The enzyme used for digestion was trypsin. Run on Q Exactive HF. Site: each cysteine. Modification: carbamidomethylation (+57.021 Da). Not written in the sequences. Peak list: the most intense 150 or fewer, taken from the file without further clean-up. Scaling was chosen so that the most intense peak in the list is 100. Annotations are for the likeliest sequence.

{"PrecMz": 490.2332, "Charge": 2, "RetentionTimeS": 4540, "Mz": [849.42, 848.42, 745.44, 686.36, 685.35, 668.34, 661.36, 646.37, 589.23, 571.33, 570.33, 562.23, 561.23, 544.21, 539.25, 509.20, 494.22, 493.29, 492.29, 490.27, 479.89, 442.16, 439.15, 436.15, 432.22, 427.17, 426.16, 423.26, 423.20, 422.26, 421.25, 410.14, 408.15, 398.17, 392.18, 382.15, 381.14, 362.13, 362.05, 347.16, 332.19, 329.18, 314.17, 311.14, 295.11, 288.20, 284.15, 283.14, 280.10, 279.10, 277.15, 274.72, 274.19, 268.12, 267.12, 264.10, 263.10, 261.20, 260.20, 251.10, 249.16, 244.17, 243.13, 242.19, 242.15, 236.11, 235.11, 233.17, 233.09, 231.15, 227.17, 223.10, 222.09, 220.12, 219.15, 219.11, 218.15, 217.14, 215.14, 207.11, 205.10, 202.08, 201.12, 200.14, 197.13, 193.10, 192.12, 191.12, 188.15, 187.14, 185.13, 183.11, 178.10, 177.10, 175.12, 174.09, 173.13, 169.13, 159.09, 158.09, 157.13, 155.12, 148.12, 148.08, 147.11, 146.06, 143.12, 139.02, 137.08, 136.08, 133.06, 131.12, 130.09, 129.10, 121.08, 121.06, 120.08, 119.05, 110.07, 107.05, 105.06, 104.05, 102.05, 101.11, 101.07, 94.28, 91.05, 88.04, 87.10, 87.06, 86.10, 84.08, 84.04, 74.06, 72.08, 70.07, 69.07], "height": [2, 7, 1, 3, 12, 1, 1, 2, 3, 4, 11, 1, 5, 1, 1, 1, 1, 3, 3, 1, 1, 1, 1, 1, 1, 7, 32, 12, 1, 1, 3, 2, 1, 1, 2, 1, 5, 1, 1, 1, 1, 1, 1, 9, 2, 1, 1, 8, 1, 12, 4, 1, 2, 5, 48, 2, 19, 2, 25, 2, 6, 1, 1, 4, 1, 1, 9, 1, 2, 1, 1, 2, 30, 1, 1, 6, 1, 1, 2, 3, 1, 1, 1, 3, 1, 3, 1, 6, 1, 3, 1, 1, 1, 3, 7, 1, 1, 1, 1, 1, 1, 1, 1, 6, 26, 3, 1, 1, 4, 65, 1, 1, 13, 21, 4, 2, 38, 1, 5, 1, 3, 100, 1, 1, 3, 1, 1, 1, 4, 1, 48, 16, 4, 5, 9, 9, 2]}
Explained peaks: 147.11 y1 +K | 260.20 y2 +L | 423.26 y3 +Y | 570.33 y4 +F | 685.35 y5 +D | 848.42 y6 +Y | 295.11 b2 +MY | 410.14 b3 +D | 129.10 y1-H2O | 130.09 y1-NH3 | 242.19 y2-H2O | 277.15 y4-NH3²⁺ | 267.12 a2 | 235.11 int(DF-CO) | 251.10 int(YD-CO) | 263.10 int(DF) | 279.10 int(YD) | 283.14 int(FY-CO) | 311.14 int(FY) | 426.16 int(YDF) | 539.25 int(DFYL) | 589.23 int(YDFY) | 84.08 imm(K-NH3) | 86.10 imm(L/I) | 88.04 imm(D) | 101.11 imm(K) | 104.05 imm(M) | 120.08 imm(F) | 136.08 imm(Y) | 87.10 imm(L/I)+i | 105.06 imm(M)+i | 121.08 imm(F)+i | 137.08 imm(Y)+i | 148.12 y1+i | 236.11 int(DF-CO)+i | 261.20 y2+i | 264.10 int(DF)+i | 268.12 a2+i | 280.10 int(YD)+i | 284.15 int(FY-CO)+i | 427.17 int(YDF)+i | 571.33 y4+i | 686.36 y5+i | 849.42 y6+i
Best hit: MYDFYLK
Confidence: near certain, 99%
PTMs: none
Molecular formula: C48H66N8O12S
Backbone bonds with an ion: 6 of 6
Precursor neutral mass: 978.452 Da
Residues whose order the peaks leave open: none